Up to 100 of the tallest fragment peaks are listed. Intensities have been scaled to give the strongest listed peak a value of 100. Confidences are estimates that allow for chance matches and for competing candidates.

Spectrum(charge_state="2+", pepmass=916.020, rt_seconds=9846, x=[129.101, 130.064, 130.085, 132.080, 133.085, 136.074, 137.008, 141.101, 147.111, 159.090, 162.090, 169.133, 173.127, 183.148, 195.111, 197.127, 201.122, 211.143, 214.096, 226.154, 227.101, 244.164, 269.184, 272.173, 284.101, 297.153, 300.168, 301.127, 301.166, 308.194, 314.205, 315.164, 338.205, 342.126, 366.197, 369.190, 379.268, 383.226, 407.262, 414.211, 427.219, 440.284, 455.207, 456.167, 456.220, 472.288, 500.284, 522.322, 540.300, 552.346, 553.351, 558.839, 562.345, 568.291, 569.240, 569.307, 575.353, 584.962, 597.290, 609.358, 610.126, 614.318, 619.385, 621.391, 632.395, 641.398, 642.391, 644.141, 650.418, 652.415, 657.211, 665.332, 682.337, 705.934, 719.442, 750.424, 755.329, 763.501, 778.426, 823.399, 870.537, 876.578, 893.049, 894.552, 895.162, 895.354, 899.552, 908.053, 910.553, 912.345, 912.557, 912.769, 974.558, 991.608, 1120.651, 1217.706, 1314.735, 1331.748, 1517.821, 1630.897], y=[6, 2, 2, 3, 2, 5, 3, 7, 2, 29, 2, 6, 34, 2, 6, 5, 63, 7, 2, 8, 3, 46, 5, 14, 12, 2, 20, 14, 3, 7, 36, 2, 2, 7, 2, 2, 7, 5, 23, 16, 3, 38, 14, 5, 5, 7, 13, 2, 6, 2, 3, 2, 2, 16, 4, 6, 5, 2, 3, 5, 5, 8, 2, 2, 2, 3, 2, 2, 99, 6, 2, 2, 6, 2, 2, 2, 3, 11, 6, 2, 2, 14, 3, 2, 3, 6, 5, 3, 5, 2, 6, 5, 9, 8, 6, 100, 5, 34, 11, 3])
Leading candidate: TVLWNPEDLIPLPVPK - near certain, 99%
Modifications: none; Calculated mass: 1830.0291 Da
Labelled peaks:
m/z 1217.706: y11+
m/z 650.418: y6+
m/z 201.122: b2+
m/z 244.164: y2+
m/z 440.284: y4+
m/z 314.205: b3+
m/z 173.127: a2+
m/z 1331.748: y12+
m/z 159.090: immonium W
m/z 407.262: internal PLPV
m/z 300.168: internal LW
m/z 568.291: internal PEDLI
m/z 414.211: internal LWN
m/z 301.127: internal WN
m/z 455.207: internal PEDL
m/z 272.173: internal LW-CO
m/z 876.578: y8+
m/z 500.284: b4+
m/z 763.501: y7+
m/z 1517.821: y13+
m/z 991.608: y9+
m/z 226.154: y2-H2O+
m/z 614.318: b5+
m/z 342.126: internal PED
m/z 472.288: a4+
m/z 308.194: internal PLP
m/z 211.143: internal IP
m/z 129.101: y1-H2O+
m/z 1120.651: y10+
m/z 169.133: internal PV-CO
m/z 1314.735: y12-NH3+
m/z 609.358: y11++
m/z 456.167: internal NPED
m/z 197.127: internal PV
m/z 597.290: b5-NH3+
m/z 227.101: internal PE
m/z 1630.897: y14+
m/z 147.111: y1+
m/z 823.399: b7-NH3+
m/z 183.148: internal IP-CO
m/z 130.085: y1-NH3+

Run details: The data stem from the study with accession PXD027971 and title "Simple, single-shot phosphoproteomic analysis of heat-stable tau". Species in the dataset: Macaca mulatta and Rattus norvegicus. Recorded for this sample: material: dorsolateral prefrontal cortex; time: 25.3 years of age; age group: aged; extract: heat-stable fraction, total lysate (unenriched). For digestion, trypsin was used. Mass spectrometer: Q Exactive.